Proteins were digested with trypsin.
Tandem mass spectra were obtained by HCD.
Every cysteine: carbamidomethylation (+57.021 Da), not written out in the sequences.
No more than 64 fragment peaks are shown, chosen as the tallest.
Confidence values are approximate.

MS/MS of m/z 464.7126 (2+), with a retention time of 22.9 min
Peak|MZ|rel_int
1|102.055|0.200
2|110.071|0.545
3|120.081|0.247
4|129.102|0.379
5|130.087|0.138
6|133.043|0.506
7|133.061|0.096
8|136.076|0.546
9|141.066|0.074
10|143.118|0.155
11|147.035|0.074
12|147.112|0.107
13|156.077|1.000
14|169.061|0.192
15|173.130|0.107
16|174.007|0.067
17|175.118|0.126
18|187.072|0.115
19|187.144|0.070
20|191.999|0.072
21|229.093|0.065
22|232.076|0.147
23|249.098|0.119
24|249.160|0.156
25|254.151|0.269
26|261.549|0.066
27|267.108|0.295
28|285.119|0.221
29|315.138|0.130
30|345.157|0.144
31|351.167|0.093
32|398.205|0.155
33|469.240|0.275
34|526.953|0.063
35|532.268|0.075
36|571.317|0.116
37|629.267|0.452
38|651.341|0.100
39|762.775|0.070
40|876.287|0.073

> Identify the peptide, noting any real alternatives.
EGICALEH [almost certain]

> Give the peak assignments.
- 156.077: y1
- 285.119: y2
- 398.205: y3
- 469.240: y4
- 629.267: y5
- 315.138: y5²⁺
- 187.072: b2
- 267.108: y2-H2O
- 169.061: b2-H2O
- 102.055: a1
- 232.076: int CA
- 345.157: int ICA
- 110.071: imm(H)
- 133.043: imm(C(cam))

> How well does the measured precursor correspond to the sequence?
Calculated m/z 464.7133 implies an error of -1.5 ppm.

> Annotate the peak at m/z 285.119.
m/z 285.119 is identified as y2, representing the last 2 residues (EH), charge 1+.

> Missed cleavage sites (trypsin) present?
No site was missed.